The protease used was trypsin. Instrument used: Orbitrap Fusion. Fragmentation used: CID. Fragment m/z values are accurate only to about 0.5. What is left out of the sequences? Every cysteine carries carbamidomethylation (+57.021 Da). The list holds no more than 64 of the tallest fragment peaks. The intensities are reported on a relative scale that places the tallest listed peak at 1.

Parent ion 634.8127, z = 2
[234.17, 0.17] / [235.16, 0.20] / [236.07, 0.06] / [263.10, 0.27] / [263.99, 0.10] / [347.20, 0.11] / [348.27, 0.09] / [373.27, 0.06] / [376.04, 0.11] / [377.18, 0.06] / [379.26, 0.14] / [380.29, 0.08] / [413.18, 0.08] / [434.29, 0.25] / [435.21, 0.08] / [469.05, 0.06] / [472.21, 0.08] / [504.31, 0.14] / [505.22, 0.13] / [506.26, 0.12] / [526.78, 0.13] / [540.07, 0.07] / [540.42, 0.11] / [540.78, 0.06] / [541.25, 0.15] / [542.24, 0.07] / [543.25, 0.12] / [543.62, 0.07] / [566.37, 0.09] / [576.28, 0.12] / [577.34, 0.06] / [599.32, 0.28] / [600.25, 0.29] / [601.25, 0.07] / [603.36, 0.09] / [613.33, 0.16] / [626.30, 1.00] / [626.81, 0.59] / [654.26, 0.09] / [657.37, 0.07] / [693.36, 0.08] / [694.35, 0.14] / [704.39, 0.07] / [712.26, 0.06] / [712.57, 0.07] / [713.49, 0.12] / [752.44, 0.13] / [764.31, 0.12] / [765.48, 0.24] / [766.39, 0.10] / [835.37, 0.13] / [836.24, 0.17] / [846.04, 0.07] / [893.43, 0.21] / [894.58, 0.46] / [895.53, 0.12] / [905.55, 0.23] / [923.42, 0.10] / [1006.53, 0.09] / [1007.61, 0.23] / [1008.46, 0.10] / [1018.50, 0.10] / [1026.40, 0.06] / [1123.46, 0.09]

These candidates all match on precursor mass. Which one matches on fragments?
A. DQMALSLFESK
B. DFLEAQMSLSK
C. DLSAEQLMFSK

B fits best.

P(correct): 0.90
Interpreted peaks: 234.17 [y2], 235.16 [a2], 263.10 [b2], 347.20 [y3], 376.04 [b3], 434.29 [y4], 435.21 [y4 isotope], 505.22 [b4], 576.28 [b5], 626.30 [prec-H2O++], 693.36 [y6], 704.39 [b6], 764.31 [y7], 835.37 [b7], 893.43 [y8], 1006.53 [y9], 1018.50 [b9-NH3]